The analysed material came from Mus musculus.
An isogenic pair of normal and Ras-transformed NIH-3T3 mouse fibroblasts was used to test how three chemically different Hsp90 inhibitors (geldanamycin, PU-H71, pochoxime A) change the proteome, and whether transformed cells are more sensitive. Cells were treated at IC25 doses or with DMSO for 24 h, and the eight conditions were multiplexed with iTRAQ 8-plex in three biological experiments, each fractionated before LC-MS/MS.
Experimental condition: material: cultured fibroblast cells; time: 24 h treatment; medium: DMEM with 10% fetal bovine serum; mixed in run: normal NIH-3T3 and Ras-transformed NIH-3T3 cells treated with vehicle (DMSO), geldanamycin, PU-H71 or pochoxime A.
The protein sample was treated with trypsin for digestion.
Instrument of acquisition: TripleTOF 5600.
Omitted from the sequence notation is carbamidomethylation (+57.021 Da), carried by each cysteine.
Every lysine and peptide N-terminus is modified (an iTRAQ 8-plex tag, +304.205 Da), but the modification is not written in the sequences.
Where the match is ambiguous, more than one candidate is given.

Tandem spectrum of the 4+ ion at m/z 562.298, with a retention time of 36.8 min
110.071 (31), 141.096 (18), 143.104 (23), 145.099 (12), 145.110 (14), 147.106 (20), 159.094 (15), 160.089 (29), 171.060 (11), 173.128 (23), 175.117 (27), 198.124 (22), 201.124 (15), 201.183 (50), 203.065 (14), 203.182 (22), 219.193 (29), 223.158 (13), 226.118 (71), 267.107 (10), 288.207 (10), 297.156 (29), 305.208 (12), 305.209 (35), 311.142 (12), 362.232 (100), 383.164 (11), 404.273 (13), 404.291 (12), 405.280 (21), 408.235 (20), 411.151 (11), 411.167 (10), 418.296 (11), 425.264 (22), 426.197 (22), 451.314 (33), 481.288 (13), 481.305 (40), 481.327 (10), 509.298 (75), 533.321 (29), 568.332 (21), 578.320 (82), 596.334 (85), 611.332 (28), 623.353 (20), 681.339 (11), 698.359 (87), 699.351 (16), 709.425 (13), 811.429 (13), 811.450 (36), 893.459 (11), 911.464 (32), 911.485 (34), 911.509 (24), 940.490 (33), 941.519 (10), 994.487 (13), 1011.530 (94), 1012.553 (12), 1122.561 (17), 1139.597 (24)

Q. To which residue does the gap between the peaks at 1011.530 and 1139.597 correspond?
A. The step is 128.067; glutamine (Q) has residue mass 128.059 and matches it.

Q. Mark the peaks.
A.
m/z 175.12: y1 +R
m/z 288.21: y2 +L
m/z 425.26: y3 +H
m/z 611.33: y5 +GE
m/z 698.36: y6 +S
m/z 811.45: y7 +I
m/z 940.49: y8 +E
m/z 1011.53: y9 +A
m/z 1139.60: y10 +Q
m/z 362.23: b1 +G
m/z 509.30: b2 +F
m/z 596.33: b3 +S
m/z 709.43: b4 +L
m/z 911.49: b6 +SD
m/z 408.24: y3-NH3
m/z 297.16: y5-H2O++
m/z 681.34: y6-NH3
m/z 994.49: y9-NH3
m/z 1122.56: y10-NH3
m/z 578.32: b3-H2O
m/z 893.46: b6-H2O
m/z 481.31: a2
m/z 568.33: a3
m/z 173.13: int. SL-CO
m/z 198.12: int. PQ-CO
m/z 201.12: int. SL
m/z 226.12: int. PQ
m/z 411.17: int. SGEH
m/z 110.07: imm. H

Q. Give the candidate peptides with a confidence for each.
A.
  GFSLSDVPQAEISGEHLR | near certain

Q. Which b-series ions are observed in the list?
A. b1, b2, b3, b4 and b6.